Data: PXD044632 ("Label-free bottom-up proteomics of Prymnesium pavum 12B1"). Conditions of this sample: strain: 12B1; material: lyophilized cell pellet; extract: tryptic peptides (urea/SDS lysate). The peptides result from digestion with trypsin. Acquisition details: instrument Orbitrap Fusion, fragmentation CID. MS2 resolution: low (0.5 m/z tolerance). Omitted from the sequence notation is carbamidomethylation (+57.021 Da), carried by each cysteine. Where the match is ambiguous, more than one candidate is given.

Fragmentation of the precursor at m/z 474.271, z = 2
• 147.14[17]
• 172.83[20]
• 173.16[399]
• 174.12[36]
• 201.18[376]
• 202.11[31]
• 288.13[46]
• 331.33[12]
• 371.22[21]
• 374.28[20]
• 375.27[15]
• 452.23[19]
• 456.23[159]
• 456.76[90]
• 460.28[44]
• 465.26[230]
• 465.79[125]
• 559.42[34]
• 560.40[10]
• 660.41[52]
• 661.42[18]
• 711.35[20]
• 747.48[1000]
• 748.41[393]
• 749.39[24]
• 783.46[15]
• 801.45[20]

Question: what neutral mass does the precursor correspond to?
Neutral mass: 946.527 Da; formula: (m/z − 1.00728) × 2.

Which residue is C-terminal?
Lysine (K).

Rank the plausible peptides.
SISTVEAIK, 0.99

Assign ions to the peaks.
147.14 y1, 331.33 y3, 559.42 y5, 747.48 y7, 374.28 y7^2+, 201.18 b2, 288.13 b3, 801.45 b8, 371.22 b4-18, 783.46 b8-18, 173.16 a2, 465.26 precursor-18^2+, 560.40 y5 13C, 748.41 y7 13C

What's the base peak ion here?
That peak, m/z 747.48, is y7: the last 7 residues (STVEAIK), charge 1+.

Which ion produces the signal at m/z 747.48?
Ion y7 is the peak at m/z 747.48: the last 7 residues (STVEAIK), charge 1+.